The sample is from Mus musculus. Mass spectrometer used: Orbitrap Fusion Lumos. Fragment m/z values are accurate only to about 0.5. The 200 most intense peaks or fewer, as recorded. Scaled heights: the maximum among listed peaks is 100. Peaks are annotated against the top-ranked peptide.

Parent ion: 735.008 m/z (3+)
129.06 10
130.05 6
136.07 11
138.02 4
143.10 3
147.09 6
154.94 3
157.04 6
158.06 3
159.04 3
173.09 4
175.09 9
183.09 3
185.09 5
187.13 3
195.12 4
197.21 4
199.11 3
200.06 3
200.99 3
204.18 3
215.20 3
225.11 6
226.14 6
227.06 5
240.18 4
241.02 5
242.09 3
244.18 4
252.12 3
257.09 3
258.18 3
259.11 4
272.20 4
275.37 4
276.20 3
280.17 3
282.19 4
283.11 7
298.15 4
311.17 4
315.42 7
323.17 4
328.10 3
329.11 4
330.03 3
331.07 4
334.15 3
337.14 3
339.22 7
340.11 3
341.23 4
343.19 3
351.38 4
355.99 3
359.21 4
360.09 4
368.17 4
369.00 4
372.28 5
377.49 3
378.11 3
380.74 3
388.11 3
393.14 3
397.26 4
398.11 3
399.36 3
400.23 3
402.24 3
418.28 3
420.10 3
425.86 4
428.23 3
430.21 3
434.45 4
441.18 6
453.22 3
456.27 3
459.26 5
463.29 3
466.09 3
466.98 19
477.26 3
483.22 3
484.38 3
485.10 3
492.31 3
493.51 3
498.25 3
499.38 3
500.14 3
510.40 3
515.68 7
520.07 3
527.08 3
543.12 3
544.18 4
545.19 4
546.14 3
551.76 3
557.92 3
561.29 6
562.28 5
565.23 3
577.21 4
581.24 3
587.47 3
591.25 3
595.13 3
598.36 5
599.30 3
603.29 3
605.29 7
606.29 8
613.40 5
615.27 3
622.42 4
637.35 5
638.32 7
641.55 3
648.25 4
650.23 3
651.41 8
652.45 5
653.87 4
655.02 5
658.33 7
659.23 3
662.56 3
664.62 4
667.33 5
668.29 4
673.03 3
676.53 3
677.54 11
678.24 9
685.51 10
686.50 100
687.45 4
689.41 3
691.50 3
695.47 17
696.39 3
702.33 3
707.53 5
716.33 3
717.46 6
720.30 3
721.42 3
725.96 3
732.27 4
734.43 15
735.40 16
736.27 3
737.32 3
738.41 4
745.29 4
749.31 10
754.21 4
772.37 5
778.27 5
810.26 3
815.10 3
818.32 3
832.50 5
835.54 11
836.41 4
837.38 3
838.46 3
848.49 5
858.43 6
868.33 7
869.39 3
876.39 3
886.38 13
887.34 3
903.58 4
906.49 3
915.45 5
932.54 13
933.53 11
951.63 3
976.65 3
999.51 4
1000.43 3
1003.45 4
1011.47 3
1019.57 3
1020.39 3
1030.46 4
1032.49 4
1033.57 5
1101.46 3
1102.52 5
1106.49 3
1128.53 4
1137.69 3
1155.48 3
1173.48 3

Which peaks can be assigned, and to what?
372.28 y3 +PQK, 749.31 y6 +PIS[Phospho], 225.11 b2 +HS, 397.26 b4 +TA, 598.36 b6 +SN, 685.51 b7 +S, 772.37 b8 +S, 886.38 b9 +N, 999.51 b10 +L, 686.50 b20+++, 129.06 y1-H2O, 835.54 y8-H3PO4, 932.54 y9-H3PO4, 466.98 y9-H3PO4++, 887.34 b9 isotope, 1000.43 b10 isotope

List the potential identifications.
HSTASNSSNLSSPPSPIS[Phospho]PQK - 0.90; or HSTASNSSNLSSPPS[Phospho]PISPQK - 0.10
These differ only in where the modification sits.

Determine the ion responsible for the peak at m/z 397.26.
What appears at m/z 397.26 is b4, namely the first 4 residues (HSTA), charge 1+.